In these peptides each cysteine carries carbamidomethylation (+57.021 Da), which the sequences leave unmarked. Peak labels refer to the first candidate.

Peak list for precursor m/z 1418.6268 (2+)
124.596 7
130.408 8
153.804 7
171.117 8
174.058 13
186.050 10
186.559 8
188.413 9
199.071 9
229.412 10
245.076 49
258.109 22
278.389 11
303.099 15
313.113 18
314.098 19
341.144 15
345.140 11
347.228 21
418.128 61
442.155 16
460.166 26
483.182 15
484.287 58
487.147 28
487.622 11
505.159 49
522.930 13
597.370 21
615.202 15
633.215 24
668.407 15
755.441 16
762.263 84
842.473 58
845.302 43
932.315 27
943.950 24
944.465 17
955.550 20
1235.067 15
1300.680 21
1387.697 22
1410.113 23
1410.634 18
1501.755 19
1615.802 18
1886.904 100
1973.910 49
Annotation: 347.228 [y3], 484.287 [y4], 597.370 [y5], 668.407 [y6], 755.441 [y7], 842.473 [y8], 955.550 [y9], 1300.680 [y12], 1387.697 [y13], 1501.755 [y14], 1615.802 [y15], 1886.904 [y18], 943.950 [y18++], 1973.910 [y19], 174.058 [b1], 303.099 [b2], 418.128 [b3], 505.159 [b4], 633.215 [b5], 762.263 [b6], 487.147 [b4-H2O], 615.202 [b5-H2O], 845.302 [b7-H2O], 932.315 [b8-H2O], 1410.113 [precursor-NH3++], 245.076 [int. ED], 258.109 [int. QE], 345.140 [int. SQE], 460.166 [int. EDSQ]
Ranking:
1) (ac)-MEDSQETSPSSNNSSEELSSALHLSK (prob. 99%)
Modified residues: acetylation on the N-terminus
Theoretical neutral mass: 2835.2352 Da
Matched intensity: 80%
Protein match: N-terminal EF-hand calcium-binding protein 1 (NECAB1, Q8N987)
Location: 1-26
Order taken from the database: P9-S11, S15-E17, L24-K26

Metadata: Species of origin: Homo sapiens. The digest was prepared with trypsin. Precursors were fragmented using HCD.